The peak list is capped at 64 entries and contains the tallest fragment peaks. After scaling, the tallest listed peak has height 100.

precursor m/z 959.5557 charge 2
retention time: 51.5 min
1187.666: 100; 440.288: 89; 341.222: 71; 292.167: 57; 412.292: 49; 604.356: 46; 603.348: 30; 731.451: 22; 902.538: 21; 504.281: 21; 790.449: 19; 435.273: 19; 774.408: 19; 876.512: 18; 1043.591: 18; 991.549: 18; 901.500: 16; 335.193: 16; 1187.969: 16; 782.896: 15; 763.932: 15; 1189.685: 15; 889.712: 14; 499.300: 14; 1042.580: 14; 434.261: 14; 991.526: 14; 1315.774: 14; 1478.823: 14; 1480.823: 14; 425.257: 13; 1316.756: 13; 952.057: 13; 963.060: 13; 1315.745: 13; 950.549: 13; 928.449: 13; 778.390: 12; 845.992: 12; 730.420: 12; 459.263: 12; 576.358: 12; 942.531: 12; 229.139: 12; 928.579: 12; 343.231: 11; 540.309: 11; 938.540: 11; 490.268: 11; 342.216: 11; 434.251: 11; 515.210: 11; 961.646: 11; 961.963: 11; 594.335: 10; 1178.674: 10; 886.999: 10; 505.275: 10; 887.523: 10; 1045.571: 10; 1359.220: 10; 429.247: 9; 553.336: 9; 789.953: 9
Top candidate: VQIVYKPVDLSK(+114.03)VTSK
Confidence in the match: good, 85%
Error: +7.6 ppm
Intensity explained: 47%
Bonds covered: 9 of 15
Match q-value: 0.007
From protein: Microtubule-associated protein tau (MAPT, P10636)
Taxon: Homo sapiens
Neutral mass: 1917.097 Da
Identified fragments:
335.193: y3
341.222: b3
412.292: a4
434.261: y4
440.288: b4
504.281: QIVY internal
594.335: y10 2+
603.348: b5
731.451: b6
845.992: y14 2+
876.512: y7
901.500: y15-NH3 2+
950.549: p-H2O 2+
991.526: y8
1042.580: b9
1043.591: b9 M+1
1187.666: y10
1315.745: y11
1316.756: y11 M+1
1478.823: y12

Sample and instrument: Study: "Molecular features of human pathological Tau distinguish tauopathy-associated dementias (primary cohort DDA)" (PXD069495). The sample was sourced from Homo sapiens. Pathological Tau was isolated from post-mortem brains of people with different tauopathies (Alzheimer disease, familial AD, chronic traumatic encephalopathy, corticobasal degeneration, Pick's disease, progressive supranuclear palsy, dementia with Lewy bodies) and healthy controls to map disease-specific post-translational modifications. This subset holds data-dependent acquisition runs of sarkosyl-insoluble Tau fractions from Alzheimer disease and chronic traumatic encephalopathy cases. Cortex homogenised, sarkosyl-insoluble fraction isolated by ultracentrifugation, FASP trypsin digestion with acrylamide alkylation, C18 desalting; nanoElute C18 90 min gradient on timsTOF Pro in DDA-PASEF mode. Sample details: material: cerebral cortex; clinical group: Alzheimer disease; extract: sarkosyl-insoluble fraction. The protein sample was treated with trypsin for digestion. The peptides were measured on timsTOF Pro.